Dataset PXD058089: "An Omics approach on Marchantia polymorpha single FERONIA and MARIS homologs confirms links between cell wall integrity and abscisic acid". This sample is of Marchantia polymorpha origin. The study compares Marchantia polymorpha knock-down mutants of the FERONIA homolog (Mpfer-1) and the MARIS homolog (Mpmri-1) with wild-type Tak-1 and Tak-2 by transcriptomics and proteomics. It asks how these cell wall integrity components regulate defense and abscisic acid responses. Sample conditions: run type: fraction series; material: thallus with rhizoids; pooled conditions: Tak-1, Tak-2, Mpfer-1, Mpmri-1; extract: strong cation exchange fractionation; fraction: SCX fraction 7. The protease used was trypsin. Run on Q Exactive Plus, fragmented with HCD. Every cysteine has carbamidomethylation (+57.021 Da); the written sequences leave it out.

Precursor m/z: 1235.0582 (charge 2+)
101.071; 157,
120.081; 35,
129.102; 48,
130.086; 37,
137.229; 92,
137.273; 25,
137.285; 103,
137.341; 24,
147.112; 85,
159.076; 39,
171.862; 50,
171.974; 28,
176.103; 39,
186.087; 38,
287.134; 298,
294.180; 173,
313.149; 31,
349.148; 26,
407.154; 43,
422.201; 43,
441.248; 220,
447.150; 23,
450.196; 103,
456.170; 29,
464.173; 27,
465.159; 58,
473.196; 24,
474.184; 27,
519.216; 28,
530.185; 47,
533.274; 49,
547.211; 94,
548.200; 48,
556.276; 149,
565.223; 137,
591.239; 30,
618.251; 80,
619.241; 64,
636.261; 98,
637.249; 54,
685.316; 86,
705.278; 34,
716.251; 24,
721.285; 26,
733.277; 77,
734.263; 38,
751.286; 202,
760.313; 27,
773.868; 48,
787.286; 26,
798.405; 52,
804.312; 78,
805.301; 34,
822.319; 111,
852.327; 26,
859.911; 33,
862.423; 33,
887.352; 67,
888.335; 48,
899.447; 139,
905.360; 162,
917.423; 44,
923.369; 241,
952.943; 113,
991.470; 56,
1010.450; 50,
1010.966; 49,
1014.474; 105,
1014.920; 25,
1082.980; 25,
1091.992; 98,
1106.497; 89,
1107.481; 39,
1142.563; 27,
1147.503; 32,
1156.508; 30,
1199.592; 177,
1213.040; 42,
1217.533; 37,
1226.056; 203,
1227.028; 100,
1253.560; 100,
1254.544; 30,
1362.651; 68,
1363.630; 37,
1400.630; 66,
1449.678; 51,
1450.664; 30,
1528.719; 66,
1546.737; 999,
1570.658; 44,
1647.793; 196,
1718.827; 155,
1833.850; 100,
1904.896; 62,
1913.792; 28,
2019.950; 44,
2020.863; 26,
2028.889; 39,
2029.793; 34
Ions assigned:
mz,ion
147.112,y1 +K
294.180,y2 +F
441.248,y3 +F
556.276,y4 +D
685.316,y5 +E
798.405,y6 +L
899.447,y7 +T
1014.474,y8 +D
1142.563,y9 +K
1199.592,y10 +G
1362.651,y11 +Y
1449.678,y12 +S
1546.737,y13 +P
773.868,y13^2
1647.793,y14 +T
1718.827,y15 +A
859.911,y15^2
1833.850,y16 +D
917.423,y16^2
1904.896,y17 +A
952.943,y17^2
1010.450,y18^2 +D
1091.992,y19^2 +Y
159.076,b2 +TG
287.134,b3 +Q
450.196,b4 +Y
565.223,b5 +D
636.261,b6 +A
751.286,b7 +D
822.319,b8 +A
923.369,b9 +T
1570.658,b15
129.102,y1-18
130.086,y1-17
1528.719,y13-18
1082.980,y19-18^2
1147.503,y20-17^2
547.211,b5-18
548.200,b5-17
618.251,b6-18
619.241,b6-17
733.277,b7-18
734.263,b7-17
804.312,b8-18
805.301,b8-17
905.360,b9-18
422.201,a4
1226.056,parent-18^2
186.087,int GQ
349.148,int GQY
407.154,int QYD
464.173,int GQYD
465.159,int YDAD
533.274,int PSYGK
101.071,Imm-Q
120.081,Imm-F
Sequence: TGQYDADATPSYGKDTLEDFFK
How sure: 0.99
Competing matches: none close
Mods: none
Elemental formula: C110H157N25O40
Calculated mass: 2468.1020 Da
Error: -0.0 ppm
Cleavages seen: 20 of 21
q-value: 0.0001
Precursor neutral mass: 2468.102 Da